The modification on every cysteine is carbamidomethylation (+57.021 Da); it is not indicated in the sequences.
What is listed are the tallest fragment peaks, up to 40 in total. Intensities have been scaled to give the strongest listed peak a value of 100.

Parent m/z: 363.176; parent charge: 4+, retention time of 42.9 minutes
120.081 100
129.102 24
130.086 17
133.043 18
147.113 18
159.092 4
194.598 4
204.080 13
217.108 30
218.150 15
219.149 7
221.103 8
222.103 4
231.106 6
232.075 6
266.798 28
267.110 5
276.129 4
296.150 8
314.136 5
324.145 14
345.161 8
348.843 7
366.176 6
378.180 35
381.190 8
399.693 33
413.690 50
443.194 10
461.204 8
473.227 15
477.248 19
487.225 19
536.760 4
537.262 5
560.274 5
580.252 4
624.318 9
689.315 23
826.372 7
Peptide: HWHVEHFVCAK (almost certain, 99%)
Molecular formula: C67H92N20O15S | Monoisotopic mass: 1448.6772 Da | Share of listed intensity explained: 77% | Cleavages seen: 9 of 10 | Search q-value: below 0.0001 | Source protein: LIM domain-containing protein (LOC113496330, A0A7E5VSH9) | Taxon: Trichoplusia ni
Interpreted peaks:
120.08: immonium F
129.10: y1-H2O+
130.09: y1-NH3+
133.04: immonium C(cam)
147.11: y1+
159.09: immonium W
204.08: CA-CO internal
218.15: y2+
222.10: b3-H2O++
231.11: b3++
232.08: CA internal
267.11: EH internal
276.13: b6+++
296.15: a2+
324.15: b2+
345.16: b5++
366.18: HVE internal
378.18: y3+
381.19: y6++
413.69: b6++
443.19: b3-H2O+
461.20: b3+
477.25: y4+
487.23: b7++
536.76: b8++
537.26: b8++ 13C
560.27: b4+
624.32: y5+
689.32: b5+
826.37: b6+

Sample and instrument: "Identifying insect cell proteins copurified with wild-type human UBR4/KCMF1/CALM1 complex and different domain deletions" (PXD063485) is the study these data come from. Material from Trichoplusia ni was analysed. The sample: strain: High Five cells; material: purified recombinant human UBR4/KCMF1/CALM1 complex with copurified insect proteins; extract: HisTrap affinity and size-exclusion purification. Digestion: trypsin. Fragmentation by HCD; spectra measured on Orbitrap Exploris 480.